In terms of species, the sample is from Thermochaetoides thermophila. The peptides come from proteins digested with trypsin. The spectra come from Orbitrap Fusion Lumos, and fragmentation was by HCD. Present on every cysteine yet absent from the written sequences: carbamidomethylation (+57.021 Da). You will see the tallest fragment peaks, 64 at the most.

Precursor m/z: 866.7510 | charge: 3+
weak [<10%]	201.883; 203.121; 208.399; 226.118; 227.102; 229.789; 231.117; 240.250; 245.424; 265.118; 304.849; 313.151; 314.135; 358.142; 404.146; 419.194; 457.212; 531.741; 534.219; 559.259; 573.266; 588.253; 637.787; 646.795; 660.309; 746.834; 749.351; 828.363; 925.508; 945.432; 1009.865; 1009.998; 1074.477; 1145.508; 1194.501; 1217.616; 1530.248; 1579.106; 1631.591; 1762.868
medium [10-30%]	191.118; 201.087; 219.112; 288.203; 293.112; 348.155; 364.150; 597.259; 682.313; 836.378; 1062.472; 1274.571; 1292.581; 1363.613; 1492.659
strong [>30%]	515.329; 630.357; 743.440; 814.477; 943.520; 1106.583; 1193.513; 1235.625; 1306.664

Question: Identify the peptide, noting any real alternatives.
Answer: FAEADSKSPEMVAEYEALDNIIR 0.99

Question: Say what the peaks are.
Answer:
191.118 a2
201.087 int(AE)
203.121 int(MV-CO)
219.112 b2
227.102 int(PE)
231.117 int(MV)
265.118 int(EY-CO)
288.203 y2
293.112 int(EY)
314.135 int(SPE)
348.155 b3
358.142 int(PEM)
364.150 int(AEY)
419.194 b4
457.212 int(PEMV)
515.329 y4
531.741 b10++
534.219 b5
588.253 b11-H2O++
597.259 b11++
630.357 y5
637.787 b12-H2O++
646.795 b12++
682.313 b13++
743.440 y6
746.834 b14++
749.351 b7
814.477 y7
828.363 b15++
836.378 b8
925.508 y8-H2O
943.520 y8
1062.472 b10
1106.583 y9
1193.513 b11
1217.616 y10-H2O
1235.625 y10
1274.571 b12-H2O
1292.581 b12
1306.664 y11
1363.613 b13
1492.659 b14
1762.868 y15

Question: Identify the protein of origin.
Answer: Exocyst complex component Sec8 (CTHT_0061930, G0SE01, Chaetomium thermophilum), residues 513 to 535.

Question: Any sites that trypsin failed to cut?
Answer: Count: 1. Location: after K7.

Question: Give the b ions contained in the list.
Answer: b2, b3, b4, b5, b7, b8, b10, b11, b12, b13, b14 and b15.